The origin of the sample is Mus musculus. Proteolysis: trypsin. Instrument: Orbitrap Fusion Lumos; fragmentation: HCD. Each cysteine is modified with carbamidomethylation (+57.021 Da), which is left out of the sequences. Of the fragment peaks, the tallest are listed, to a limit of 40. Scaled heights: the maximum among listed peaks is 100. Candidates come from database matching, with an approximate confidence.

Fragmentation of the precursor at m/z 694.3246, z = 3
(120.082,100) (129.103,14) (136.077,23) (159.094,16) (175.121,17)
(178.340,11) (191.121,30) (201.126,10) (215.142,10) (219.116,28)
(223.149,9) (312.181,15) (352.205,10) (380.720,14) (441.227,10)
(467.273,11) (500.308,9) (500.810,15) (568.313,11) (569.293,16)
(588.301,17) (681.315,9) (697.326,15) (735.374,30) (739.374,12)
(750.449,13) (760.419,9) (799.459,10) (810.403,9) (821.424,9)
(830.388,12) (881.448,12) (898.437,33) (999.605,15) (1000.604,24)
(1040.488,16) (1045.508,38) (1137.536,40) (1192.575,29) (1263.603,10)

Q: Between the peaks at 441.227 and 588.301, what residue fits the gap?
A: Gap: 147.074 | Match: phenylalanine (F) | Residue mass: 147.068

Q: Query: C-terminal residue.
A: Residue: arginine (R).

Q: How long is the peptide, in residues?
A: 16 residues.

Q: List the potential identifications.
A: FAELENNAFFYFFEHR - 99%

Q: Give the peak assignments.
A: Imm-F = 120.082, y7 = 1045.508, y6 = 898.437, a2 = 191.121, y5 = 735.374, y8 = 1192.575, b2 = 219.116, Imm-Y = 136.077, y1 = 175.121, y4 = 588.301, y2 = 312.181, y9 = 1263.603, y3 = 441.227